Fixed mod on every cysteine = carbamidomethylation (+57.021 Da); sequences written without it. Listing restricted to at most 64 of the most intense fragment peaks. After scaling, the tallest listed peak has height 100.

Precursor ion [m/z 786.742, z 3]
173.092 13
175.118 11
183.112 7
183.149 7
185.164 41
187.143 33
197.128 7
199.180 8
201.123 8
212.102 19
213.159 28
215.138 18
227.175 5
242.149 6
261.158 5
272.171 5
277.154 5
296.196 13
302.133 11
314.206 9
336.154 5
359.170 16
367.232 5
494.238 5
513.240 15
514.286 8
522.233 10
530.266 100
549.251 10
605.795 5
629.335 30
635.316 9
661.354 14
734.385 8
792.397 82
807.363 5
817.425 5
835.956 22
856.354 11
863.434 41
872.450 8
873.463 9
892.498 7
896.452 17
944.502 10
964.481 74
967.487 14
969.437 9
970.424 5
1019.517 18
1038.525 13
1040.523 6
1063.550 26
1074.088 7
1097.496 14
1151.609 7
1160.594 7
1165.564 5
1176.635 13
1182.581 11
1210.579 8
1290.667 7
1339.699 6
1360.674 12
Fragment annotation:
175.12  y1 +R
530.27  y5
629.34  y6 +V
792.40  y7 +Y
863.43  y8 +A
964.48  y9 +T
1063.55  y10 +V
1176.64  y11 +L
1339.70  y12 +Y
213.16  b2 +VI
314.21  b3 +T
514.29  b5 +AE
661.35  b6 +F
872.45  b8 +PN
1019.52  b9 +F
1182.58  b10 +Y
513.24  y5-NH3
296.20  b3-H2O
367.23  b4-H2O
185.16  a2
173.09  int(TA)
183.11  int(VT-H2O)
187.14  int(IT-CO)
197.13  int(VP)
201.12  int(VT)
212.10  int(PN)
215.14  int(IT)
277.15  int(YL)
302.13  int(TAE)
336.15  int(TAY)
359.17  int(FPN)
522.23  int(PNFY)
635.32  int(PNFYL)
734.39  int(PNFYLV)
Plausible peptides:
* VITAEFPNFYLVTAYVPNSGR: secure, 99%
Mods: none
Calculated monoisotopic mass: 2357.2056 Da
Source protein: DNA-(apurinic or apyrimidinic site) endonuclease (APEX1, A0A671VI81)
Residues: 210-230
Species: Sparus aurata
Observed mass: 2357.204 Da
Stretches of unproven order: V1-I2, A4-E5, P7-N8, P17-G20

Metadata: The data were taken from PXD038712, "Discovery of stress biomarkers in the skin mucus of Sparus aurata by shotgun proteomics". Species sampled: Sparus aurata. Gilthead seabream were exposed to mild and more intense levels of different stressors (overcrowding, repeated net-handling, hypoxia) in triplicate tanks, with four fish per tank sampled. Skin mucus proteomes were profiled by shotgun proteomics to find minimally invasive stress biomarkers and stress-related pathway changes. Digested with trypsin. For these measurements the instrument was Q Exactive.